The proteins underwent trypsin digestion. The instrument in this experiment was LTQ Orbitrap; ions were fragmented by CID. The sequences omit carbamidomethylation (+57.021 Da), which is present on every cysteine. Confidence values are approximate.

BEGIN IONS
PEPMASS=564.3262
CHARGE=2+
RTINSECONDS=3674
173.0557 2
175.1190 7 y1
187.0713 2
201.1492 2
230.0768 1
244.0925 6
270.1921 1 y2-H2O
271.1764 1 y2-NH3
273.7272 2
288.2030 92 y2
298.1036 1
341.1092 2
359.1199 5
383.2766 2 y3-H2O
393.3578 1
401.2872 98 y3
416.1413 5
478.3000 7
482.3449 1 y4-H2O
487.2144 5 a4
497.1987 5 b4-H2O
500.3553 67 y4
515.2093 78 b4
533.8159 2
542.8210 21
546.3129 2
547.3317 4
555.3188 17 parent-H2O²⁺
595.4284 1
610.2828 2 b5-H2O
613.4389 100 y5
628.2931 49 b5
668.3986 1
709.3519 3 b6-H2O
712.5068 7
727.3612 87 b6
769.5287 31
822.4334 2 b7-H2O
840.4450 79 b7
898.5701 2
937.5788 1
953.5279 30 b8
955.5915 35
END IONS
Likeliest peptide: [Carbamyl]-DQVELVILR [moderate]
Measured neutral mass: 1126.638 Da